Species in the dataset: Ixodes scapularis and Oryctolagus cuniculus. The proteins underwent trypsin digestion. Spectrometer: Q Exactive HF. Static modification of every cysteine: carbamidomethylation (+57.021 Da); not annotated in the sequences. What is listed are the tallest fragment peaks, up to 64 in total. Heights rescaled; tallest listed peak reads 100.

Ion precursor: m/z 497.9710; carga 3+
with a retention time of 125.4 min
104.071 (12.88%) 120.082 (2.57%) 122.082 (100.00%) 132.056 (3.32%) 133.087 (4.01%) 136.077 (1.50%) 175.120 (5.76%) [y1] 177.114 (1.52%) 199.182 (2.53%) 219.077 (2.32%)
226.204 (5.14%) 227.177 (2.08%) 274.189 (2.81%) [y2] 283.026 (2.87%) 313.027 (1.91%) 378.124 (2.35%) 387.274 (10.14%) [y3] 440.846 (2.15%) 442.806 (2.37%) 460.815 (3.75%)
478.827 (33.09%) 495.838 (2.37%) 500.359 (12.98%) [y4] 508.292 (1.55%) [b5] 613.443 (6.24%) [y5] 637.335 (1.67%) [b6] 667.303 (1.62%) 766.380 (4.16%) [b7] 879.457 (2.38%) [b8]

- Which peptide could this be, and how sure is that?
  VSHALEELLLLVR - 99%

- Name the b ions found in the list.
  b5, b6, b7 and b8.

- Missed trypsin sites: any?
  It has none.

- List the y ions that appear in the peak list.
  y1, y2, y3, y4 and y5.

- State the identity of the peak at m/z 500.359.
  m/z 500.359 is due to y4, that is, the last 4 residues (LLVR), charge 1+.